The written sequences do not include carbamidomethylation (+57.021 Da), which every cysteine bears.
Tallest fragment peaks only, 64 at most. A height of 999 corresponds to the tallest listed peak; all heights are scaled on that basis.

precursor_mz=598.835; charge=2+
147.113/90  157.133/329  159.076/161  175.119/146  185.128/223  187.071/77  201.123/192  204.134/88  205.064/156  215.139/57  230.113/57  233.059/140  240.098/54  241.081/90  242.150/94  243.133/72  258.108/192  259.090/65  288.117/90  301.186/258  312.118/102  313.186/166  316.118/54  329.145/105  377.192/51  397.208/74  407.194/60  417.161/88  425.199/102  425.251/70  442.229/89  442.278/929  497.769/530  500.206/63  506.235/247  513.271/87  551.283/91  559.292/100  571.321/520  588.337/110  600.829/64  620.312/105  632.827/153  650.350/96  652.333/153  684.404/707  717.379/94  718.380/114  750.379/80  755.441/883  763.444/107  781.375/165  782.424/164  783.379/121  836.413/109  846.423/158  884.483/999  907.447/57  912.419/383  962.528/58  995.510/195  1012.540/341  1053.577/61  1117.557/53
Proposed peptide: ALQEALEPAVR
Chance of being right: 0.99
Modified residues: none | Chemical formula: C52H89N15O17 | Share of listed intensity explained: 60% | Cleavages seen: 7 of 10 | Neutral mass: 1195.655 Da
Assigned peaks:
- a2, 157.133
- y1, 175.119
- b2, 185.128
- int. LE-CO, 215.139
- int. QE-CO, 230.113
- int. QE-H2O, 240.098
- int. LQ, 242.150
- int. LE, 243.133
- int. QE, 258.108
- b3, 313.186
- int. QEA, 329.145
- int. EPAV, 397.208
- b4-NH3, 425.199
- y4-NH3, 425.251
- b4, 442.229
- y4, 442.278
- y9-H2O^2+, 497.769
- b5, 513.271
- y5, 571.321
- y6, 684.404
- y7, 755.441
- y8, 884.483
- y9-NH3, 995.510
- y9, 1012.540

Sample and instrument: Source species: Homo sapiens. The sample: strain: NB4; material: cells; medium: RPMI-1640; method: label-free nanoLC-MS/MS, Q Exactive, Top10 HCD. Fragmentation was carried out by HCD.